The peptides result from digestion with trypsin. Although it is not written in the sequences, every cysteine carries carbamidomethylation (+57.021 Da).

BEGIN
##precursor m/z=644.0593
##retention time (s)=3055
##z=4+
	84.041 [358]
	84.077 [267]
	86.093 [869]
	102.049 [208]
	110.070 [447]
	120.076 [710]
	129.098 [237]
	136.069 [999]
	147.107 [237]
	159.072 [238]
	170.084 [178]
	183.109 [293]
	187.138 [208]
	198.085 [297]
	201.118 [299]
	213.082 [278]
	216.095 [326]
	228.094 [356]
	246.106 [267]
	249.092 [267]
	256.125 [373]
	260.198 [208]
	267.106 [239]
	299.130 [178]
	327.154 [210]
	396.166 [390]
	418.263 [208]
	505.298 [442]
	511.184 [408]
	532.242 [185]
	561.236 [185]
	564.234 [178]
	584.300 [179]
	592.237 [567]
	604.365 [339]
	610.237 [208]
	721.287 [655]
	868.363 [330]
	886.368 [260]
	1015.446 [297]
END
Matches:
- EVDEHEFFYSQETGGTIVSSALK 0.90
Modifications: none | Formula: C114H169N27O41 | Theoretical neutral mass: 2572.1969 Da | Explained intensity: 51% | Order not fixed by the main ion series: E1-H5, E6-F7, F8-I17, S20-A21, L22-K23
Fragment ions: imm(L/I) (86.093), imm(H) (110.070), internal TGG-H2O (198.085), a2 (201.118), internal TGG (216.095), internal SSA-H2O (228.094), internal SSA (246.106), y2 (260.198), y4 (418.263), y5 (505.298), internal DEHE (511.184), b5-H2O (592.237), y6 (604.365), b5 (610.237), b6-H2O (721.287), b7-H2O (868.363), b7 (886.368), b8-H2O (1015.446)